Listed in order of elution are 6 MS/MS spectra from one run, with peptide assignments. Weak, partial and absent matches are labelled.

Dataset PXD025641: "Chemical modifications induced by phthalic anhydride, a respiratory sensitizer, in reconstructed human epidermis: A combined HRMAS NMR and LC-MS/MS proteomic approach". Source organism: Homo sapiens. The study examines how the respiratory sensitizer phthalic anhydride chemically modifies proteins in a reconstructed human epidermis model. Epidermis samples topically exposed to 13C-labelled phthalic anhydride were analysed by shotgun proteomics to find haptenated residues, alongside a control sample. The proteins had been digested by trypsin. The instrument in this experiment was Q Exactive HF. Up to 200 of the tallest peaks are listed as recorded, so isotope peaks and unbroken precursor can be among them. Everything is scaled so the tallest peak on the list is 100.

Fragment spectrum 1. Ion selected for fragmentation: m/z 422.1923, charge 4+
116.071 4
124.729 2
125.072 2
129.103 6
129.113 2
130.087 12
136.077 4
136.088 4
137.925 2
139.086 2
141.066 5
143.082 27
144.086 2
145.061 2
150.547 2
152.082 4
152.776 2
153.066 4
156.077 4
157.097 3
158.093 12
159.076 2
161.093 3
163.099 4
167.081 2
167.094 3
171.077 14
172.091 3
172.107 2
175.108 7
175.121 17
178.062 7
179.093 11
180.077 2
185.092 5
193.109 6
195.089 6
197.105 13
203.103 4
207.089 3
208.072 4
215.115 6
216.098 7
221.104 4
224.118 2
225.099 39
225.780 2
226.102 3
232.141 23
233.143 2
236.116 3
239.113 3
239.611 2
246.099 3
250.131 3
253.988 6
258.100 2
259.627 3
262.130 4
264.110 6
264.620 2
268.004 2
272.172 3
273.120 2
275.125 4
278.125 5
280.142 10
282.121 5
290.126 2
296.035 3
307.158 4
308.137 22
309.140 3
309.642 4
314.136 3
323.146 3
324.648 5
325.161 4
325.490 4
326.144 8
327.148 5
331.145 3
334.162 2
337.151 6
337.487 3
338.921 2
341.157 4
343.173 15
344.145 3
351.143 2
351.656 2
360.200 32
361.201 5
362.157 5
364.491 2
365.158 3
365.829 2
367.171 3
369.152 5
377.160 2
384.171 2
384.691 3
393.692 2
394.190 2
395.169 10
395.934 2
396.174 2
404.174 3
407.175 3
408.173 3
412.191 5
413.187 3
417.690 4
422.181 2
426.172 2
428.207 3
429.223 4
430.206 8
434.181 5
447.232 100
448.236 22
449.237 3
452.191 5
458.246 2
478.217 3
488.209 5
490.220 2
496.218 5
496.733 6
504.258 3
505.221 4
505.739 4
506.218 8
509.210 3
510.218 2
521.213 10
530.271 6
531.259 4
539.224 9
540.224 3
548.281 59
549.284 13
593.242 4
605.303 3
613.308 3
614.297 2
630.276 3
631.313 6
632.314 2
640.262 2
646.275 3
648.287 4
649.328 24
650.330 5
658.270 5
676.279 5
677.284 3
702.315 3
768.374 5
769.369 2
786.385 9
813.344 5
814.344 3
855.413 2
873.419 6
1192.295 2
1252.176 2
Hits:
- [+26.0157]-SGHSGSHHSHTTSQGR: 90%
Precursor mass error: -0.8 ppm | Matched intensity: 71%
Peak annotations:
129.113 imm R
143.082 a_2
144.086 a_2 13C
145.061 SG internal
153.066 b_2-H2O
158.093 y_1-NH3
167.094 GH-CO internal
171.077 b_2
172.091 y_3-NH3(2+)
175.108 TT-CO internal
175.121 y_1
185.092 TT-H2O internal
195.089 GH internal
197.105 HS-CO internal
203.103 TT internal
207.089 HS-H2O internal
215.115 y_2-NH3
216.098 SQ internal
221.104 HT-H2O internal
224.118 y_4(2+)
225.099 HS internal
226.102 HS internal 13C
232.141 y_2
233.143 y_2 13C
239.113 HT internal
264.110 GHS-H2O internal
273.120 SQG internal
275.125 HH internal
280.142 a_3
282.121 GHS internal
290.126 b_3-H2O
308.137 b_3
309.140 b_3 13C
343.173 y_3-NH3
344.145 SHH-H2O internal
360.200 y_3
361.201 y_3 13C
362.157 SHH internal
367.171 a_4
369.152 HSGS internal
377.160 b_4-H2O
384.691 y_7-H2O(2+)
393.692 y_7(2+)
394.190 y_7(2+) 13C
395.169 b_4
396.174 b_4 13C
407.175 b_8(2+)
412.191 y_11(3+)
417.690 precursor-H2O(4+)
428.207 y_8-H2O(2+)
429.223 y_4-H2O
430.206 y_4-NH3
434.181 b_5-H2O
447.232 y_4
448.236 y_4 13C
449.237 y_4 13C2
452.191 b_5
496.733 y_9-H2O(2+)
505.739 y_9(2+)
521.213 b_6-H2O
530.271 y_5-H2O
531.259 y_5-NH3
539.224 b_6
540.224 b_6 13C
548.281 y_5
549.284 y_5 13C
631.313 y_6-H2O
632.314 y_6-H2O 13C
648.287 a_7
649.328 y_6
650.330 y_6 13C
658.270 b_7-H2O
676.279 b_7
677.284 b_7 13C
768.374 y_7-H2O
786.385 y_7
813.344 b_8
814.344 b_8 13C
855.413 y_8-H2O
873.419 y_8

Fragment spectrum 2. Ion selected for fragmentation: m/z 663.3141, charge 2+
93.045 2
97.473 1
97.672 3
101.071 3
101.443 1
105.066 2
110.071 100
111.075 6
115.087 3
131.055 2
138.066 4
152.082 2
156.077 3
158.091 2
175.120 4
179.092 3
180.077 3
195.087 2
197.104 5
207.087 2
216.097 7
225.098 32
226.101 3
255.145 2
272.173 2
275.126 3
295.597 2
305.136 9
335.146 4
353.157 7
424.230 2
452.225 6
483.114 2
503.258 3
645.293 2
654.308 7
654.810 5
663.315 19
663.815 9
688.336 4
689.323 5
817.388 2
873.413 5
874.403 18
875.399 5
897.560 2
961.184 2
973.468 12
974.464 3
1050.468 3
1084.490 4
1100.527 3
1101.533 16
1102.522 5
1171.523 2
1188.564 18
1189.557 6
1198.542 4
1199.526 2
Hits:
- HSQVGQGQ[+0.9840]SSGPR: 60%
- HSQVGQ[+0.9840]GQSSGPR: 40%
Too few site-determining ions to place the modification firmly.
Peak annotations, assuming the first:
101.071 imm Q
110.071 imm H
111.075 imm H 13C
158.091 y_1-NH3
175.120 y_1
197.104 a_2
207.087 b_2-H2O
216.097 SQ internal
225.098 b_2
226.101 b_2 13C
255.145 y_2-NH3
272.173 y_2
335.146 b_3-H2O
353.157 b_3
424.230 a_4
452.225 b_4
503.258 y_5
654.308 precursor-H2O(2+)
654.810 precursor-H2O(2+) 13C
663.315 precursor(2+)
663.815 precursor(2+) 13C
689.323 y_7
817.388 y_8
874.403 y_9
875.399 y_9 13C
973.468 y_10
974.464 y_10 13C
1101.533 y_11
1188.564 y_12

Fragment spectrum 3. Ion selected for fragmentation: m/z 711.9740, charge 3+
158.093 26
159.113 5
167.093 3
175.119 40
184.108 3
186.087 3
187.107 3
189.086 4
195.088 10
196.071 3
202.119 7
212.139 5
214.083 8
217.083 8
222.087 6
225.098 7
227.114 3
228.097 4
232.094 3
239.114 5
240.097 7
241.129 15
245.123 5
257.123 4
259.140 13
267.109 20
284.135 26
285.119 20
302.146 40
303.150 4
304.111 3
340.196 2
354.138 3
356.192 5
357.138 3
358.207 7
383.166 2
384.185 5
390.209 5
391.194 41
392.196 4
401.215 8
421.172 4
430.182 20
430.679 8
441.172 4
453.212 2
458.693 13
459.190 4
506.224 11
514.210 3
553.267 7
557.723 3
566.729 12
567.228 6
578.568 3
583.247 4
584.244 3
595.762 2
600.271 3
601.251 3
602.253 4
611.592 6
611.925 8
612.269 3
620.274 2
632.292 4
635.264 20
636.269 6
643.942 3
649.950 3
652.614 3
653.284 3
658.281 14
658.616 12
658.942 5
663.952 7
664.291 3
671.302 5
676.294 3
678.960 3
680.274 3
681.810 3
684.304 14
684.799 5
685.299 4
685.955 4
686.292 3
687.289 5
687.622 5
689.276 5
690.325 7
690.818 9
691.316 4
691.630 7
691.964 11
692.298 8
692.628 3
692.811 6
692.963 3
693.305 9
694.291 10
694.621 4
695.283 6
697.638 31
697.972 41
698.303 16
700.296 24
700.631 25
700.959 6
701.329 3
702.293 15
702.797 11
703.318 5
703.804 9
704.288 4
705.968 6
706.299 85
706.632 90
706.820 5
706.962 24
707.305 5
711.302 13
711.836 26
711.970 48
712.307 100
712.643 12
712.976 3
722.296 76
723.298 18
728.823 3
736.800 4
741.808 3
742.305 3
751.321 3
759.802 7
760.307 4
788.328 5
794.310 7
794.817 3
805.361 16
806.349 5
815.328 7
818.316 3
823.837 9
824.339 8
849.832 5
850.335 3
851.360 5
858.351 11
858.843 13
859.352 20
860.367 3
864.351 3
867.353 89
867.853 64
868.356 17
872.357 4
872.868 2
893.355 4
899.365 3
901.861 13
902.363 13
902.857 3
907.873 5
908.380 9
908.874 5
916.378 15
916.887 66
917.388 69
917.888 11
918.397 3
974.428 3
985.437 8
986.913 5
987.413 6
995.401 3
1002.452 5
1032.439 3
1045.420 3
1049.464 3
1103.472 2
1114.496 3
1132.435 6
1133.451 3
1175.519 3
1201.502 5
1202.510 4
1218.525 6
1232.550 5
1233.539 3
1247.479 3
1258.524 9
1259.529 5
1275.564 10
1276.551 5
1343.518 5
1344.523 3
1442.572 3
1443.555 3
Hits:
- GSR[+0.9840]VSQDRDSEGHSEDSER: 90%
Precursor mass error: +2.2 ppm | Matched intensity: 65%
Peak annotations:
158.093 y_1-NH3
159.113 VS-CO internal
167.093 GH-CO internal
175.119 y_1
187.107 VS internal
189.086 SE-CO internal
195.088 GH internal
217.083 SE internal
225.098 HS internal
227.114 SR[+0.9840]-H2O internal
245.123 SR[+0.9840] internal
284.135 b_3-H2O
285.119 b_3-NH3
302.146 b_3
303.150 b_3 13C
354.138 HSE internal
384.185 b_4-NH3
391.194 y_3
392.196 y_3 13C
401.215 b_4
421.172 y_7-H2O(2+)
430.182 y_7(2+)
458.693 y_8(2+)
459.190 y_8(2+) 13C
506.224 y_4
514.210 y_9-H2O(2+)
557.723 y_10-H2O(2+)
566.729 y_10(2+)
567.228 y_10(2+) 13C
611.592 y_16(3+)
611.925 y_16(3+) 13C
635.264 y_5
636.269 y_5 13C
663.952 y_17(3+)
664.291 y_17(3+) 13C
692.963 y_18(3+)
702.293 y_12(2+)
702.797 y_12(2+) 13C
704.288 y_6-H2O
705.968 precursor-H2O(3+)
706.299 precursor-NH3(3+)
706.632 precursor-NH3(3+) 13C
706.962 precursor-NH3(3+) 13C2
711.970 precursor(3+)
712.307 precursor(3+) 13C
712.643 precursor(3+) 13C2
712.976 precursor(3+) 13C3
722.296 y_6
723.298 y_6 13C
741.808 b_14-NH3(2+)
742.305 b_14-NH3(2+) 13C
759.802 y_13(2+)
760.307 y_13(2+) 13C
815.328 y_14-NH3(2+)
823.837 y_14(2+)
824.339 y_14(2+) 13C
858.351 y_15-H2O(2+)
858.843 y_15-NH3(2+)
859.352 y_7
867.353 y_15(2+)
867.853 y_15(2+) 13C
868.356 y_15(2+) 13C2
872.357 b_16(2+)
907.873 y_16-H2O(2+)
908.380 y_16-NH3(2+)
908.874 y_16-NH3(2+) 13C
916.378 y_8
916.887 y_16(2+)
917.388 y_16(2+) 13C
917.888 y_16(2+) 13C2
918.397 y_16(2+) 13C3
985.437 b_9-NH3
986.913 y_17-NH3(2+)
987.413 y_17-NH3(2+) 13C
1002.452 b_9
1045.420 y_9
1201.502 b_11-NH3
1202.510 b_11-NH3 13C
1247.479 y_11
1258.524 b_12-NH3
1259.529 b_12-NH3 13C
1275.564 b_12

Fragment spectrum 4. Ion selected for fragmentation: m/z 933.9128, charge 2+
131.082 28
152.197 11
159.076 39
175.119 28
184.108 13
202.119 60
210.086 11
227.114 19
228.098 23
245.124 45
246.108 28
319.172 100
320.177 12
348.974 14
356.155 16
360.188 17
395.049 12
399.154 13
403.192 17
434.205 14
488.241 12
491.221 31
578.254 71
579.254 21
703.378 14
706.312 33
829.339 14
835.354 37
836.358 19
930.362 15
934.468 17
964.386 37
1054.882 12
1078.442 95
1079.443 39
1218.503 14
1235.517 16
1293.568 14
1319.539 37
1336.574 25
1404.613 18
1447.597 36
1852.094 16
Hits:
- SASRETRN[+0.9840]EEQSGDGSR: 85%
- none of these: 15%
Precursor mass error: +0.6 ppm | Matched intensity: 55%
Peak annotations:
131.082 a_2
159.076 b_2
175.119 y_1
228.098 b_3-H2O
245.124 y_2-NH3
246.108 b_3
319.172 y_3
320.177 y_3 13C
491.221 y_5
578.254 y_6
579.254 y_6 13C
706.312 y_7
835.354 y_8
836.358 y_8 13C
1218.503 y_11-NH3
1235.517 y_11
1319.539 y_12-NH3
1336.574 y_12
1447.597 y_13-H2O

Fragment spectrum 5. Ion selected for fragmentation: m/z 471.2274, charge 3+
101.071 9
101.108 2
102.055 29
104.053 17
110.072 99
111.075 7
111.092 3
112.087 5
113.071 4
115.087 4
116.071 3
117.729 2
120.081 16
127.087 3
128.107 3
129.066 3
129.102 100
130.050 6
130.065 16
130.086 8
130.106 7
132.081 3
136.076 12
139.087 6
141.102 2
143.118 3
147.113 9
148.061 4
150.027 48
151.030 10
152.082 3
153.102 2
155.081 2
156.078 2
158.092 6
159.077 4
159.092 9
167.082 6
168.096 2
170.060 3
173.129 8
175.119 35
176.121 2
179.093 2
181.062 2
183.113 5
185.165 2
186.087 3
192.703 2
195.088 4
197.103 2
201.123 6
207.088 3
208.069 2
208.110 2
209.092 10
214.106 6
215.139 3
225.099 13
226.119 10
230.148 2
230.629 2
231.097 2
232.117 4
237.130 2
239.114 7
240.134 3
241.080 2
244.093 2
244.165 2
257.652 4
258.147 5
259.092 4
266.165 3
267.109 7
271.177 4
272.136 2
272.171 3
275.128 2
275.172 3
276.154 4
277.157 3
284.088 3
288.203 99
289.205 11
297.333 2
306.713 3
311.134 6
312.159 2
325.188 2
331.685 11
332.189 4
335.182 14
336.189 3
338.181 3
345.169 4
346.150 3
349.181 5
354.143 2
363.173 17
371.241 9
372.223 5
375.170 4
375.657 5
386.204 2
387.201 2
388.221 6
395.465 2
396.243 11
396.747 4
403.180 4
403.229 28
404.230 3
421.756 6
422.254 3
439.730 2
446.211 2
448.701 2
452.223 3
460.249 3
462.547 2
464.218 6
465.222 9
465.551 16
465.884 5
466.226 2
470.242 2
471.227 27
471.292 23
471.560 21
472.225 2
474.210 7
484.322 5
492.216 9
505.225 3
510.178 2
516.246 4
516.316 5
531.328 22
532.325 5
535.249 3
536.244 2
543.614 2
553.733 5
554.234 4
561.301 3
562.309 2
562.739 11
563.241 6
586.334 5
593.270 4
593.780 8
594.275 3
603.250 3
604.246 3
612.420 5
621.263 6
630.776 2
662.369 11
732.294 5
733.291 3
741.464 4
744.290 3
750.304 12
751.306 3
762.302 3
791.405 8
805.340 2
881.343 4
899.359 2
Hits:
- KN[-17.0265]HEEEMKDLR: 75%
- none of these: 25%
Peak annotations:
101.108 a_1
102.055 imm E
104.053 imm M
110.072 imm H
111.075 imm H 13C
112.087 imm R-NH3
158.092 y_1-NH3
175.119 y_1
176.121 y_1 13C
208.110 b_2-H2O
209.092 b_2-NH3
226.119 b_2
231.097 EE-CO internal
239.114 HE-CO internal
241.080 EE-H2O internal
257.652 y_4-NH3(2+)
259.092 EE internal
266.165 y_4(2+)
267.109 HE internal
271.177 y_2-NH3
288.203 y_2
289.205 y_2 13C
311.134 b_5(2+)
331.685 y_5(2+)
332.189 y_5(2+) 13C
335.182 a_3
336.189 a_3 13C
345.169 b_3-H2O
346.150 b_3-NH3
363.173 b_3
375.170 MKD internal
375.657 b_6(2+)
386.204 y_3-NH3
387.201 y_6-H2O(2+)
403.229 y_3
404.230 y_3 13C
452.223 y_7-NH3(2+)
465.222 precursor-H2O(3+)
465.551 precursor-NH3(3+)
465.884 precursor-NH3(3+) 13C
471.227 precursor(3+)
471.560 precursor(3+) 13C
474.210 b_4-H2O
492.216 b_4
505.225 b_8(2+)
516.246 y_8-H2O(2+)
531.328 y_4
553.733 b_9-H2O(2+)
554.234 b_9-H2O(2+) 13C
562.739 b_9(2+)
563.241 b_9(2+) 13C
593.270 a_5
593.780 y_9(2+)
594.275 a_5 13C
603.250 b_5-H2O
604.246 b_5-NH3
621.263 b_5
662.369 y_5
732.294 b_6-H2O
733.291 b_6-H2O 13C
750.304 b_6
751.306 b_6 13C
791.405 y_6
881.343 b_7

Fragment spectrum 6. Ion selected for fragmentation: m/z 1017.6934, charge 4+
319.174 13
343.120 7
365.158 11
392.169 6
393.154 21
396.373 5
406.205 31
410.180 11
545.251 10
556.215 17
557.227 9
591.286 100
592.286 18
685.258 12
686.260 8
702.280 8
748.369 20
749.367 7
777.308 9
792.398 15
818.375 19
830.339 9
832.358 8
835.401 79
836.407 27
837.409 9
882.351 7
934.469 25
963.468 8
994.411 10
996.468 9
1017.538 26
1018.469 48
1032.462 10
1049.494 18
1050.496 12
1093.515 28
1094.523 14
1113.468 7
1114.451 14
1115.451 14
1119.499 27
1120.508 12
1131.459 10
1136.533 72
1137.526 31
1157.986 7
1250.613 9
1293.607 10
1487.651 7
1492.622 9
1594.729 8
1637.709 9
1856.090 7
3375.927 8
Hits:
- QGSHYEQSVDSSGHSGSHHSHTTSQERSDVSRGQ[+0.9840]SGSR via the M+1 peak: 90%
Matched intensity: 57%
Peak annotations:
319.174 y_3
392.169 b_4-H2O
393.154 b_4-NH3
406.205 y_4
410.180 b_4
556.215 b_5-NH3
557.227 b_10-H2O(2+)
685.258 b_6-NH3
686.260 b_6-NH3 13C
702.280 b_6
748.369 y_7
749.367 y_7 13C
777.308 b_22(3+)
818.375 y_8-NH3
830.339 b_7
835.401 y_8
836.407 y_8 13C
837.409 y_8 13C2
934.469 y_9
994.411 b_19-NH3(2+)
1032.462 y_10-NH3
1049.494 y_10
1050.496 y_10 13C
1113.468 b_10-H2O
1114.451 b_10-NH3
1115.451 b_10-NH3 13C
1119.499 y_11-NH3
1120.508 y_11-NH3 13C
1131.459 b_10
1136.533 y_11